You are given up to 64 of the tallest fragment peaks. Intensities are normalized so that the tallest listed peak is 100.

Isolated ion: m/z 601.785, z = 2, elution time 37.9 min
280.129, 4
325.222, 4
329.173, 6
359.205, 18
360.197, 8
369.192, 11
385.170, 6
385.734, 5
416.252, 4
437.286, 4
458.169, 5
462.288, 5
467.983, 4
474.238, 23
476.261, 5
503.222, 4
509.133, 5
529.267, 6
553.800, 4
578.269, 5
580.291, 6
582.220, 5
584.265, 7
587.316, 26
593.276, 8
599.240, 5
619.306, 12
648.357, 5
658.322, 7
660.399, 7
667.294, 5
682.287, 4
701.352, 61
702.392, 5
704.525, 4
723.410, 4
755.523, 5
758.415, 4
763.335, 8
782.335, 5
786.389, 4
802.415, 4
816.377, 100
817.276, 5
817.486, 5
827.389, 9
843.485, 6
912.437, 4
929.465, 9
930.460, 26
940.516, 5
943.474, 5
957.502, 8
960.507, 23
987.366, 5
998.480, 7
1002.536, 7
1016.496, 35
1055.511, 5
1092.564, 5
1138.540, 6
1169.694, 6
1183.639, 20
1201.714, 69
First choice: GESLDNLDSPR [0.99]
Elemental formula: C48H79N15O21 | Monoisotopic mass: 1201.5575 Da | Matched intensity: 42% | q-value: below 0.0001 | From protein: LIM domain only protein 7 (LMO7, Q8WWI1) | Location: 1508-1518 | Measured neutral mass: 1201.555 Da
Matched peaks: [(359.205, "y3+"), (474.238, "y4+"), (587.316, "y5+"), (701.352, "y6+"), (816.377, "y7+"), (929.465, "y8+"), (1016.496, "y9+"), (912.437, "y8-NH3+"), (998.480, "y9-H2O+"), (599.240, "b6-NH3+"), (593.276, "prec-NH3++")]

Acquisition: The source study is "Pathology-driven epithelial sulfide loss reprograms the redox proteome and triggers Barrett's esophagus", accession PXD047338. The sample was taken from Homo sapiens. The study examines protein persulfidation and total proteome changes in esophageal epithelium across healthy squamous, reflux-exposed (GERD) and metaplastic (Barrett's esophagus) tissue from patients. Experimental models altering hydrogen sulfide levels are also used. The sample: material: esophageal biopsy. The digesting enzyme was trypsin. Data acquired on timsTOF Pro 2.